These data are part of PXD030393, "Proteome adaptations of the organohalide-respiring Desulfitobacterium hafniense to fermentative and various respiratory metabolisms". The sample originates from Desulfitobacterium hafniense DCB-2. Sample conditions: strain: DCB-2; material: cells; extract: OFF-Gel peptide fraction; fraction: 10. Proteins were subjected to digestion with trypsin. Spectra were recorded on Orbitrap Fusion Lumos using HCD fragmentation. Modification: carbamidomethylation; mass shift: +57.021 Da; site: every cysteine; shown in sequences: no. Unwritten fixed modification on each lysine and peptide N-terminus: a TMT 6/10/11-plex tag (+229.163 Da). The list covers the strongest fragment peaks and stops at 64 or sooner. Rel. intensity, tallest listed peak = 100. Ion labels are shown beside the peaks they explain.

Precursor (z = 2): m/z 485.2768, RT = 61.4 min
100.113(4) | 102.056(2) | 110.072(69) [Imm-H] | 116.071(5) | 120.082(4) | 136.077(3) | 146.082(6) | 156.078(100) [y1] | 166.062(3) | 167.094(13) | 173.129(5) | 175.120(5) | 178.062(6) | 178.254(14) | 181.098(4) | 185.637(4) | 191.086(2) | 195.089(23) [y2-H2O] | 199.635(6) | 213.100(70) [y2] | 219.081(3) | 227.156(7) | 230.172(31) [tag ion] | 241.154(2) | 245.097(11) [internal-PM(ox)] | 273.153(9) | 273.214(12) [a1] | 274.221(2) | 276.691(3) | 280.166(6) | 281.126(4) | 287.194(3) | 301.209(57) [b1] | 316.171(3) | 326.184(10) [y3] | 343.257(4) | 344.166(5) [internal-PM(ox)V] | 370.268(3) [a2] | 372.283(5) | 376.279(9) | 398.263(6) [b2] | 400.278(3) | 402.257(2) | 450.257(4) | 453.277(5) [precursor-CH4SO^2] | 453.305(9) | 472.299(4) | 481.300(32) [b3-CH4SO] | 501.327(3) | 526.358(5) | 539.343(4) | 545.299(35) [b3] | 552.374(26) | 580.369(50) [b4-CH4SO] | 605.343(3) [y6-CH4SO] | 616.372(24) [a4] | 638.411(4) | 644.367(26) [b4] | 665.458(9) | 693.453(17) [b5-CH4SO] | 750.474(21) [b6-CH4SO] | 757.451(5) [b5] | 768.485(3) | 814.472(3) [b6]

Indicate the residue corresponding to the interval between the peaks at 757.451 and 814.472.
For a gap of 57.021, the match is glycine (G), with residue mass 57.021.

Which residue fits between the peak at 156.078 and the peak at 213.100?
The residue mass of glycine (G) is 57.021, which matches the gap of 57.022.

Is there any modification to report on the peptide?
Yes. To report: oxidation on M3.

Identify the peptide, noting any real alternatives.
APM(ox)VIGH - secure